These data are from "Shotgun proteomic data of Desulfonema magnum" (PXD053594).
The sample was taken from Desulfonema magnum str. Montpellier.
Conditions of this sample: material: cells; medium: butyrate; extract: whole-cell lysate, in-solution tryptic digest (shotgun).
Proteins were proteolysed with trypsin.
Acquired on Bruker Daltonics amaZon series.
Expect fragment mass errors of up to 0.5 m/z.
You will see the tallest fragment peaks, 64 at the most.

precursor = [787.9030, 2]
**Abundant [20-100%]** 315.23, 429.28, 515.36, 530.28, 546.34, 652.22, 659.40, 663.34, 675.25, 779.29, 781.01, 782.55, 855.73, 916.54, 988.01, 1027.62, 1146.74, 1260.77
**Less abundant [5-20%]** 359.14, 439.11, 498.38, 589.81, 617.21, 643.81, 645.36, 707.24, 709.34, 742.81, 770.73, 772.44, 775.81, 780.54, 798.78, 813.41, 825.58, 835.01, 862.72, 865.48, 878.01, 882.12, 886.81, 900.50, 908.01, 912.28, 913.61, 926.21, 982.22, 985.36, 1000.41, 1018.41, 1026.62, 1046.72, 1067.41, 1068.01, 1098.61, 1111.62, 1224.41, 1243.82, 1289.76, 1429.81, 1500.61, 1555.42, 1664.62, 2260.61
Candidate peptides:
1. DGIFLEQLETNPAK - 0.99
Mods: none; Calculated monoisotopic mass: 1573.7988 Da; Mass error: -4.7 ppm; Intensity explained: 42%; Bonds covered: 8 of 13; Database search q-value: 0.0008; Protein match: Fumarate hydratase class I (fumA, A0A975BU05); Neutral mass: 1573.791 Da; Residues whose order the peaks leave open: D1-I3, F4-L5, P12-K14
Annotation: {"y3": 315.23, "y4": 429.28, "y9 2+": 515.36, "y5": 530.28, "b5": 546.34, "y11 2+": 645.36, "y6": 659.40, "b6": 675.25, "y7": 772.44, "prec-H2O 2+": 779.29, "y8": 900.50, "b8": 916.54, "b9-H2O": 1027.62, "b10": 1146.74, "b11": 1260.77, "y11": 1289.76}